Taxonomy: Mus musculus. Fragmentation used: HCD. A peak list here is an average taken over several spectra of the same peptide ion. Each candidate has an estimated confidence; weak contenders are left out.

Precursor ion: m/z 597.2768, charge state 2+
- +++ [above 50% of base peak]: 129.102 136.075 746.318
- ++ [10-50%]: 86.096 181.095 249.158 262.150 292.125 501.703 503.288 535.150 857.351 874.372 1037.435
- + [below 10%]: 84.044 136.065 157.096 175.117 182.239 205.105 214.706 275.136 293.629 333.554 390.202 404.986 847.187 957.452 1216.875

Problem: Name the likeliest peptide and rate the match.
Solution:
  RYQY(+79.97)LNTR | 95%

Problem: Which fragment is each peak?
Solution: 175.12 y1, 390.20 y3, 503.29 y4, 746.32 y5, 874.37 y6, 1037.44 y7, 857.35 y6-NH3, 501.70 b7-NH3^2, 292.13 internal YQ, 535.15 internal YQY(+79.97), 84.04 imm Q-NH3, 86.10 imm L/I, 136.08 imm Y

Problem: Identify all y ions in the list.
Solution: y1, y3, y4, y5, y6 and y7.

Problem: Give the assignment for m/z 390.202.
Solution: m/z 390.202 is y3: the last 3 residues (NTR), charge 1+.

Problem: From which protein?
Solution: Protein SPMIP1 (Spmip1, B9EJX3), residues 111 to 118.